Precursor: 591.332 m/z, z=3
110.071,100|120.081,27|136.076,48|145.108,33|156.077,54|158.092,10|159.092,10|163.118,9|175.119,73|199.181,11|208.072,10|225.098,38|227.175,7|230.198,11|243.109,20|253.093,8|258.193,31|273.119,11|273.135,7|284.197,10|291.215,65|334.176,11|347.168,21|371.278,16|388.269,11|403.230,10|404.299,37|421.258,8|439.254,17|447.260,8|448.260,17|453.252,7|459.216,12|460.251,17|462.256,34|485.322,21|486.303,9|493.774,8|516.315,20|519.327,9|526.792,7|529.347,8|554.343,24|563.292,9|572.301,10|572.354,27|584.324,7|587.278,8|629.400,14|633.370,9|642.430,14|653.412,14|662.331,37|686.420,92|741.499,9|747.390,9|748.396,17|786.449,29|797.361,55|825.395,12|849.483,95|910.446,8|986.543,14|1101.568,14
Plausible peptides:
* [iTRAQ4plex]-LINSVN[Deamidated]HYGLLIDR (high, 99%)
PTMs: an iTRAQ 4-plex tag on the N-terminus and deamidation on N6
Chemical formula: C77[13C]3H130N21[15N]O23
Monoisotopic mass: 1770.9750 Da
Intensity explained: 61%
Bonds covered: 12 of 13
Organism: Mus musculus
Order not shown by the fragments: I12-D13
Peaks accounted for: 175.119 (y1+), 403.230 (y3+), 516.315 (y4+), 629.400 (y5+), 686.420 (y6+), 849.483 (y7+), 986.543 (y8+), 493.774 (y8++), 1101.568 (y9+), 258.193 (b1+), 371.278 (b2+), 485.322 (b3+), 572.354 (b4+), 786.449 (b6+), 462.256 (b7++), 572.301 (b9++), 158.092 (y1-NH3+), 273.119 (y2-NH3+), 554.343 (b4-H2O+), 653.412 (b5-H2O+), 453.252 (b7-H2O++), 563.292 (b9-H2O++), 230.198 (a1+), 199.181 (internal-LL-CO), 225.098 (internal-N[Deamidated]H-CO), 227.175 (internal-LL), 253.093 (internal-N[Deamidated]H), 284.197 (internal-GLL), 334.176 (internal-YGL), 447.260 (internal-YGLL), 110.071 (immonium H), 136.076 (immonium Y), 145.108 (whole tag)

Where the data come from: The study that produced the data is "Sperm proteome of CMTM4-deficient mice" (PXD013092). Organism(s): Mus musculus. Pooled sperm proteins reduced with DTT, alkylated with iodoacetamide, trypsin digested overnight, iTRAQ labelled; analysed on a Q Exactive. Sample details: material: sperm; itraq mix: Cmtm4 knockout and wild type. The proteins were cleaved with trypsin. Tandem mass spectra were obtained on Q Exactive.